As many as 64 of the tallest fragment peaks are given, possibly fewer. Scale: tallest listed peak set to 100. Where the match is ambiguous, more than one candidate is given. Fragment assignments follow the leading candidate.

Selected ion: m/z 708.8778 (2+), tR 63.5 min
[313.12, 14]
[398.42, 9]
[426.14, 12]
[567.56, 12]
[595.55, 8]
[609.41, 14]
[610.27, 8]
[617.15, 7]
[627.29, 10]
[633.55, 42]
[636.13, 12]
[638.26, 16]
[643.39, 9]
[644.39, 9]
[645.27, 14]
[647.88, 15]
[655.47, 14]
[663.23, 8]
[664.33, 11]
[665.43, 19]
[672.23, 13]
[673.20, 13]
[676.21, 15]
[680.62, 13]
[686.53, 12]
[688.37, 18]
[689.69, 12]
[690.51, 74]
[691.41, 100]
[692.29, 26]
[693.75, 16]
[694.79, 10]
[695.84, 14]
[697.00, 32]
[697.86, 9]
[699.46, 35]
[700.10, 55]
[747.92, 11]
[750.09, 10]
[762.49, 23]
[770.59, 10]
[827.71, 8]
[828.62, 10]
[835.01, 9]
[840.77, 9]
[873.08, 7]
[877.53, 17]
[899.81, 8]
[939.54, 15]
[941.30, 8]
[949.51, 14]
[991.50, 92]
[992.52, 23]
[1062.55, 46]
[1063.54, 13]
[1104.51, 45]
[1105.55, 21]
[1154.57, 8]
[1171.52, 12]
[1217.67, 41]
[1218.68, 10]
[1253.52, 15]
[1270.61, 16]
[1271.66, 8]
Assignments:
691.41 → y5
991.50 → y8
700.10 → parent-H2O++
1104.51 → y9
1217.67 → y10
692.29 → y5 iso1
992.52 → y8 iso1
762.49 → y6
1105.55 → y9 iso1
877.53 → y7
638.26 → b6-NH3
1270.61 → b11
609.41 → y10++
313.12 → b3
655.47 → b6
426.14 → b4
1171.52 → b10
1218.68 → y10 iso1
398.42 → a4
1271.66 → b11 iso1
1154.57 → b10-NH3
Peptide call: AQLINDAW(+31.99)NLVK
Conf.: highly likely
Mods: dioxidation on W8
Chemical formula: C63H101N17O20
Precursor error: +0.1 ppm
Intensity explained: 47%
Backbone bonds with an ion: 8 of 11
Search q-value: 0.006
Source protein: Aminopeptidase N (A0A8W8MFB7)
Organism: Magallana gigas
Measured neutral mass: 1415.741 Da
Order not shown by the fragments: A1-Q2, W8-L10

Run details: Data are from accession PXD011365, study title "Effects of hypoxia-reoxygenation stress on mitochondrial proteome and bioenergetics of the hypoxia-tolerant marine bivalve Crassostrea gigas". The biological material was derived from Magallana gigas. Experimental condition: material: gill mitochondria. Peptides were produced with trypsin as the protease. Dissociation method: CID. Fragment m/z values are accurate only to about 0.5.